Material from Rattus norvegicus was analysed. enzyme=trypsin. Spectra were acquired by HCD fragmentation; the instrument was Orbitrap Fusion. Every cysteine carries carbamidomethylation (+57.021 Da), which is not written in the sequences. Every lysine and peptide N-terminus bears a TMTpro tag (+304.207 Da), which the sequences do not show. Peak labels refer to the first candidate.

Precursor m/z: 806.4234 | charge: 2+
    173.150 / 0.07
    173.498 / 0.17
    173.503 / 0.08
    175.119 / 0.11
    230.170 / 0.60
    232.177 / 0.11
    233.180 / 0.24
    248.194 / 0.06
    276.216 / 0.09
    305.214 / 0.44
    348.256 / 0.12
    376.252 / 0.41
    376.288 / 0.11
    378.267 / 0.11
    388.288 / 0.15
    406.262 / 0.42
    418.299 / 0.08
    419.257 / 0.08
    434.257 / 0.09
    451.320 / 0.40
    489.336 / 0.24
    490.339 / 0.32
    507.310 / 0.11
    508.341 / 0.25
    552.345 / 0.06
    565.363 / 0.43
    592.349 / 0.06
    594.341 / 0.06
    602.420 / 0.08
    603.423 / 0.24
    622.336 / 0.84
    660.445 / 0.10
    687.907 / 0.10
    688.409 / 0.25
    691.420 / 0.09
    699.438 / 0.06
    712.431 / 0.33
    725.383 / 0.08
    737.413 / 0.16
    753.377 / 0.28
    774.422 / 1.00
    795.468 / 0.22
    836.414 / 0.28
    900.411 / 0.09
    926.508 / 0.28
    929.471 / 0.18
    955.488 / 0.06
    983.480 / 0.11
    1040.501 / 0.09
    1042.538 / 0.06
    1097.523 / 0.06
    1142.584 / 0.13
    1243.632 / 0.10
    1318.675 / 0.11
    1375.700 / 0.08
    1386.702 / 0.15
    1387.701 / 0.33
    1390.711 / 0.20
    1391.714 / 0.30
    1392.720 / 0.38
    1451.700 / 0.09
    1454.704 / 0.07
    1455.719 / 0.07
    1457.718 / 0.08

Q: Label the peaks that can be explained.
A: 451.320 [y1] | 508.341 [y2] | 565.363 [y3] | 712.431 [y4] | 406.262 [b1] | 507.310 [b2] | 622.336 [b3] | 753.377 [b4] | 900.411 [b5] | 795.468 [y5-64] | 926.508 [y6-64] | 1142.584 [y8-64] | 836.414 [b5-64] | 983.480 [b6-64] | 1040.501 [b7-64] | 1097.523 [b8-64] | 378.267 [a1] | 594.341 [a3] | 725.383 [a4] | 774.422 [parent-64^2+] | 305.214 [whole tag]

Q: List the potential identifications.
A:
  TTDMM[+15.9949]FGGK	0.98